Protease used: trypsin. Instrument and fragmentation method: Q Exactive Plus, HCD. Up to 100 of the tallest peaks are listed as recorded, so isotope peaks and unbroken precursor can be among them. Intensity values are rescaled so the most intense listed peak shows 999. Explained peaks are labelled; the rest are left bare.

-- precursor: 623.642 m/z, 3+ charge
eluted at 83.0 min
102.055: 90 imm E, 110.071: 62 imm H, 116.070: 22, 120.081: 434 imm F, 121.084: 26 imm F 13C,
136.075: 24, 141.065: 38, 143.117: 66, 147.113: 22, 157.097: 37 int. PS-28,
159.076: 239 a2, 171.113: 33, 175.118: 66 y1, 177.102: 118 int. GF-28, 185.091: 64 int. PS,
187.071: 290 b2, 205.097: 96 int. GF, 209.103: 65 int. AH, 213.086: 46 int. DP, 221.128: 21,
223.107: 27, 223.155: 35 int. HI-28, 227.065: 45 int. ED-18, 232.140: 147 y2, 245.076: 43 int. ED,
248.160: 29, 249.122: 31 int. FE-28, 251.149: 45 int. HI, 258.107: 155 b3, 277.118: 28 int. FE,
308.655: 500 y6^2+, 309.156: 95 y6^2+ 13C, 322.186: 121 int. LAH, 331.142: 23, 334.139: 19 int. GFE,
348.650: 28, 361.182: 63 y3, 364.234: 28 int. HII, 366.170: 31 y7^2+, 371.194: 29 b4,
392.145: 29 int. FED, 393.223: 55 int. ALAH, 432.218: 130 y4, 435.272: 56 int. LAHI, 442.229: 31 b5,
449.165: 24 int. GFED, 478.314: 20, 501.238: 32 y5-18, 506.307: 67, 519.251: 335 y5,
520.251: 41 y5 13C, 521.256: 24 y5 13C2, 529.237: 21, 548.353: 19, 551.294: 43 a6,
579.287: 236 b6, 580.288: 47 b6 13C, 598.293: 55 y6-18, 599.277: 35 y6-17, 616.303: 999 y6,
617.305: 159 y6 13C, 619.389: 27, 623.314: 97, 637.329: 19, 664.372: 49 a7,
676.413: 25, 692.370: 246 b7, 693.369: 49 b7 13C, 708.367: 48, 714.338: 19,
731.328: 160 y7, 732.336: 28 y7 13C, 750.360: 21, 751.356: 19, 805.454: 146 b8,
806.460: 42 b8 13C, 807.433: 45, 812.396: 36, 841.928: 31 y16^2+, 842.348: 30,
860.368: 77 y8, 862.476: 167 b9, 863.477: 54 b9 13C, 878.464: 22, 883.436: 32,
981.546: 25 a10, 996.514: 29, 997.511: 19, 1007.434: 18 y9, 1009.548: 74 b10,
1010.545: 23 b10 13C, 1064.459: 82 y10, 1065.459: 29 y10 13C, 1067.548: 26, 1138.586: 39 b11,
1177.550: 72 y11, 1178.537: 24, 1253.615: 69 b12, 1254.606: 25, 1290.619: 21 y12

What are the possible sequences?
DAALAHIIGFEDPSAEGR (prob. 0.99)
Probably mixed in: AVC(cam)MISNNTAVAEVFSR (3+), giving b2 = 171.113; b3 = 331.142; y5 = 637.329; y6 = 708.367; y7 = 807.433; y8 = 878.464